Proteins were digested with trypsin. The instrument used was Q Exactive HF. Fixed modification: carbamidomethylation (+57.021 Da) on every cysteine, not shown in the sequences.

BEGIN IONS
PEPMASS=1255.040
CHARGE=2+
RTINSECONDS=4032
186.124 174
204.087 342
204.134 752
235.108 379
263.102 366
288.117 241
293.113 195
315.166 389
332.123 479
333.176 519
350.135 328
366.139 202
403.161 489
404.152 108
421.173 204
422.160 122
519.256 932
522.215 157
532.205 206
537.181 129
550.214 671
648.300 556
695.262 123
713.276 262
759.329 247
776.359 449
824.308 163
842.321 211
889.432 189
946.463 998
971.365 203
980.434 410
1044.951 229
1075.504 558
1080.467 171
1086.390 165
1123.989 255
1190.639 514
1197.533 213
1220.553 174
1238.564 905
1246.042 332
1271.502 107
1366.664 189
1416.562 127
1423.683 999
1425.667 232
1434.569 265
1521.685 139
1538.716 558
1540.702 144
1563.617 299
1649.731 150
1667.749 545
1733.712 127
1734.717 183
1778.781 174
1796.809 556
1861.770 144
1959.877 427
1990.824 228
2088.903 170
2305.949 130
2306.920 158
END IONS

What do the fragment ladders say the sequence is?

The precursor has m/z 1255.040 and charge 2+, which gives a neutral mass of 2508.065 Da.

Start at 19.018 (water plus a proton) and follow the y series from the C-terminus:
y2 204.134: +185.116 = a gap (could be G + K, in either order)
y3 333.176: +129.042 = E
y4 519.256: +186.080 = W
y5 648.300: +129.044 = E
y6 776.359: +128.059 = Q
y7 889.432: +113.073 = L/I
y8 946.463: +57.031 = G
y9 1075.504: +129.041 = E
y10 1238.564: +163.060 = Y
y11 1366.664: +128.100 = K
y12 1423.683: +57.019 = G
y13 1538.716: +115.033 = D
y14 1667.749: +129.033 = E
y15 1796.809: +129.060 = E
y16 1959.877: +163.068 = Y
y17 2088.903: +129.026 = E
Gap from the last y ion to MH+: 420.17 = a gap, left open

b ladder, read from the N-terminal end, beginning with a proton (1.007):
b2 263.102: +262.095 = a gap (could be D + F, or M + M, in either order)
b3 350.135: +87.033 = S
b4 421.173: +71.038 = A
b5 550.214: +129.041 = E
b6 713.276: +163.062 = Y
b7 842.321: +129.045 = E
b8 971.365: +129.044 = E
b9 1086.390: +115.025 = D
b11 1271.502: +185.112 = a gap (could be G + K, in either order)
b12 1434.569: +163.067 = Y
b13 1563.617: +129.048 = E
b15 1733.712: +170.095 = a gap (could be A + V, or G + L/I, in either order)
b16 1861.770: +128.058 = Q
b17 1990.824: +129.054 = E
b19 2305.949: +315.125 = a gap (could be E + W, in either order)
Gap from the last b ion to MH+ - H2O: 185.11 = a gap (could be G + K, in either order)

Combined: [gap 262.095]SAEYEEDGKYEGLQEWE[gap 185.116]. These steps give only the mass of each gap. Each L may be isoleucine.

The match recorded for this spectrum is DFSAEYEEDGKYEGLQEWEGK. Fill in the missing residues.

262.095 Da is DF, whose residues add up to 262.095.
185.116 Da is GK, whose residues add up to 185.116.
Whole peptide: calculated 2508.060 Da, measured 2508.065.

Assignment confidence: 0.99
Assignments:
y2-H2O	186.124
y2	204.134
a2	235.108
b2	263.102
internal SAE	288.117
internal EY	293.113
y3-H2O	315.166
b3-H2O	332.123
y3	333.176
b3	350.135
b4-H2O	403.161
b4	421.173
y4	519.256
b5-H2O	532.205
internal YEED	537.181
b5	550.214
y5	648.300
b6-H2O	695.262
b6	713.276
y6-NH3	759.329
y6	776.359
b7-H2O	824.308
b7	842.321
y7	889.432
y8	946.463
b8	971.365
y16²⁺	980.434
y17²⁺	1044.951
y9	1075.504
y18²⁺	1080.467
b9	1086.390
y19²⁺	1123.989
y20²⁺	1197.533
y10-H2O	1220.553
y10	1238.564
parent-H2O²⁺	1246.042
b11	1271.502
y11	1366.664
b12-H2O	1416.562
y12	1423.683
b12	1434.569
y13-NH3	1521.685
y13	1538.716
b13	1563.617
y14-H2O	1649.731
y14	1667.749
b15	1733.712
b15+i	1734.717
y15-H2O	1778.781
y15	1796.809
b16	1861.770
y16	1959.877
b17	1990.824
y17	2088.903
b19	2305.949